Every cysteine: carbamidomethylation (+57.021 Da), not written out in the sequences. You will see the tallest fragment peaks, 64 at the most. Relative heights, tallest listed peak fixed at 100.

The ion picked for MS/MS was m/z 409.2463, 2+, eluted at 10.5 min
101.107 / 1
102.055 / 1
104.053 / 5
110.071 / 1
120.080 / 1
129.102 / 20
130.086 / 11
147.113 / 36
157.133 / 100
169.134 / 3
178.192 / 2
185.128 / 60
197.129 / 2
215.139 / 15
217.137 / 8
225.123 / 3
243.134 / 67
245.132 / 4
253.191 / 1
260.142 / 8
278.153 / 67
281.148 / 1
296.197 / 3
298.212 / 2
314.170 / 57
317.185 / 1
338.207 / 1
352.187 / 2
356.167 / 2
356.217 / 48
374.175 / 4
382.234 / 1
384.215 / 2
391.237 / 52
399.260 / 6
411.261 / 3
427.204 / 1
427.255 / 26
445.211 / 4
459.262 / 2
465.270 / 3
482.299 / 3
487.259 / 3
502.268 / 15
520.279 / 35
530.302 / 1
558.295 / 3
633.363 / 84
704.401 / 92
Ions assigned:
147.113	y1
278.153	y2
391.237	y3
520.279	y4
633.363	y5
317.185	y5++
704.401	y6
185.128	b2
298.212	b3
427.255	b4
129.102	y1-H2O
130.086	y1-NH3
260.142	y2-H2O
502.268	y4-H2O
157.133	a2
399.260	a4
215.139	internal LE-CO
217.137	internal LM-CO
225.123	internal LE-H2O
243.134	internal LE
245.132	internal LM
314.170	internal ALE
338.207	internal LEL-H2O
356.217	internal LEL
374.175	internal ELM
487.259	internal LELM
101.107	K immonium
102.055	E immonium
104.053	M immonium
Top hit: LALELMK [0.99]
PTMs: none
Formula: C37H68N8O10S
Matched intensity: 95%
Backbone bonds with an ion: 6 of 6
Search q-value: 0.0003
Neutral mass: 816.478 Da
Stretches of unproven order: none

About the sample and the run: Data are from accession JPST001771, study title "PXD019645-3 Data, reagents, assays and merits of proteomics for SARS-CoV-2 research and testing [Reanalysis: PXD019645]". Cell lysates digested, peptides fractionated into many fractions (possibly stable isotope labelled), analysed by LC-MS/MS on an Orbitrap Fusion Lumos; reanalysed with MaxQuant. Proteins were digested with trypsin. The data come from Orbitrap Fusion Lumos.